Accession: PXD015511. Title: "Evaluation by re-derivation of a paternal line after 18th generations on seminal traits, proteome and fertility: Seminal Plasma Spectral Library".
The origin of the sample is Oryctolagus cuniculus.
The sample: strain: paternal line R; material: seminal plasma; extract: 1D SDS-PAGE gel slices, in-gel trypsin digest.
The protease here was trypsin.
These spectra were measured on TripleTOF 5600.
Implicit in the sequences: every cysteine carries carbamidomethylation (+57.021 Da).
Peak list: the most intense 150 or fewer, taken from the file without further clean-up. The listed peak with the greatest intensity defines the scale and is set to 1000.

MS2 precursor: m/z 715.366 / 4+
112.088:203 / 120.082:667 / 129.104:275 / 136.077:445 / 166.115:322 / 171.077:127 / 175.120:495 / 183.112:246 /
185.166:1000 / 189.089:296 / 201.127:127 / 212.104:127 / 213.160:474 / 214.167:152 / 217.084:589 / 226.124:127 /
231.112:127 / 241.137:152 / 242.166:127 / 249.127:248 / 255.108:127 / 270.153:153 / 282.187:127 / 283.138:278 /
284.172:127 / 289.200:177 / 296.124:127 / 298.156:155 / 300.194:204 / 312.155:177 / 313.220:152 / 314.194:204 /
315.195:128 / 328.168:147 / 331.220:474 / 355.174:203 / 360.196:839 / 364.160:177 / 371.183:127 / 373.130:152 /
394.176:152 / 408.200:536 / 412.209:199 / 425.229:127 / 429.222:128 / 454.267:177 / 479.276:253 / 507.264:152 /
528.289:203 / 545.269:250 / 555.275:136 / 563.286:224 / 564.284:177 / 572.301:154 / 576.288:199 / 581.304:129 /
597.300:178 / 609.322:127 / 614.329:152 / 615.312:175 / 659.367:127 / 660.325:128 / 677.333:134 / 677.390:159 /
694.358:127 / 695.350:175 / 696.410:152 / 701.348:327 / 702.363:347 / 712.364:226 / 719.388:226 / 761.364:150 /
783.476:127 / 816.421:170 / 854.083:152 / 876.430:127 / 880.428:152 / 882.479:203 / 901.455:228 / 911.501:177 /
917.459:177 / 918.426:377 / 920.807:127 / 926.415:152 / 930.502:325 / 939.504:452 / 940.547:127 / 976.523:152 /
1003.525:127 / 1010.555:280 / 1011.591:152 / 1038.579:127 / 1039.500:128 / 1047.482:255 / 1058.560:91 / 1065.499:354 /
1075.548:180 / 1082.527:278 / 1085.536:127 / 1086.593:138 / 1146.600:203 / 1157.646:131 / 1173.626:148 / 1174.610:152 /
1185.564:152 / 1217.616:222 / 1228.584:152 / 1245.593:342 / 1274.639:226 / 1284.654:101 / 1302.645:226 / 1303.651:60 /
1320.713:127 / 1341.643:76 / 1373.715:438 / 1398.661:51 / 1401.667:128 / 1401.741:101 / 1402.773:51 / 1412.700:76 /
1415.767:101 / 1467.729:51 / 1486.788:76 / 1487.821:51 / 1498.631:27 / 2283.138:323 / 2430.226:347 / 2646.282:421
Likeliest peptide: VLSEFPGNRVTSVAGVYFTDSSVDRR
Est. probability: 90%
Lower-ranked matches: -
Modifications: none; Theoretical neutral mass: 2857.4359 Da; Explained intensity: 43%; Bond coverage: 11 of 25; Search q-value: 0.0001; Protein: TRPM8 channel-associated factor 3 (LOC100358868, G1SF28); Precursor neutral mass: 2857.435 Da
Peak identities: [(112.088, "Imm-R-NH3"), (120.082, "Imm-F"), (136.077, "Imm-Y"), (166.115, "y2++"), (171.077, "int. TS-H2O"), (175.120, "y1+"), (185.166, "a2+"), (189.089, "int. TS"), (213.160, "b2+"), (217.084, "int. SE"), (282.187, "b3-H2O+"), (300.194, "b3+"), (314.194, "y2-NH3+"), (331.220, "y2+"), (360.196, "y6++"), (425.229, "int. PGNR"), (429.222, "y3-NH3+"), (528.289, "y4-NH3+"), (614.329, "y5-H2O+"), (615.312, "y5-NH3+"), (701.348, "y12++"), (702.363, "y6-NH3+"), (712.364, "b7-H2O+"), (719.388, "y6+"), (880.428, "y16++"), (917.459, "y8-H2O+"), (918.426, "y8-NH3+"), (1065.499, "y9-NH3+"), (1082.527, "y9+"), (1228.584, "y10-NH3+"), (1245.593, "y10+"), (1401.667, "y12+"), (2283.138, "y21+"), (2430.226, "y22+"), (2646.282, "y24+")]